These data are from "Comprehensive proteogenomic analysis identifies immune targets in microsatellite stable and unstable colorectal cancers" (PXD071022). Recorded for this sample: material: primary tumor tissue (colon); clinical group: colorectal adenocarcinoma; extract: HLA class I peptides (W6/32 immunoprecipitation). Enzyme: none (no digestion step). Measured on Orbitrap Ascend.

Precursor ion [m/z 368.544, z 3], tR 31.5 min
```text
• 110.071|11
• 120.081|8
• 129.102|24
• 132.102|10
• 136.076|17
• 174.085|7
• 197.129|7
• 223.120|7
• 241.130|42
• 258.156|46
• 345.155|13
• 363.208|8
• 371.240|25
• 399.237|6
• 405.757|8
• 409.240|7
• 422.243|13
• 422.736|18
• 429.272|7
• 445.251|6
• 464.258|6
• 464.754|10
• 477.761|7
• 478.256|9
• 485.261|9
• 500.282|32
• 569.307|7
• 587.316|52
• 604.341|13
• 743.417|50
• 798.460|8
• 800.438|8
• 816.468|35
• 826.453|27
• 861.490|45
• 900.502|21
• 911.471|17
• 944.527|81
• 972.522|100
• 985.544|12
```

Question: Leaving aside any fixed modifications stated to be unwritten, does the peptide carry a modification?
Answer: No, nothing to report.

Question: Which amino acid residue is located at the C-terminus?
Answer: L/I (leucine or isoleucine).

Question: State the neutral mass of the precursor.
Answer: Subtract 1.00728 from the m/z and multiply the result by 3: 1102.610 Da.

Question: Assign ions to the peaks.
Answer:
  132.102 y1
  241.130 b2-NH3
  258.156 b2
  363.208 b6-H2O(2+)
  371.240 b3
  399.237 int RLE
  422.736 b7(2+)
  477.761 b8-H2O(2+)
  478.256 b8-NH3(2+)
  500.282 b4
  569.307 b5-H2O
  587.316 b5
  604.341 y5
  743.417 b6
  826.453 b7-H2O
  944.527 a8
  972.522 b8
  985.544 y8-NH3

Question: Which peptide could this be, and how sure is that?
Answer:
1. TRLESRTQL, 99%

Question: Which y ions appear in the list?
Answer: y1 and y5.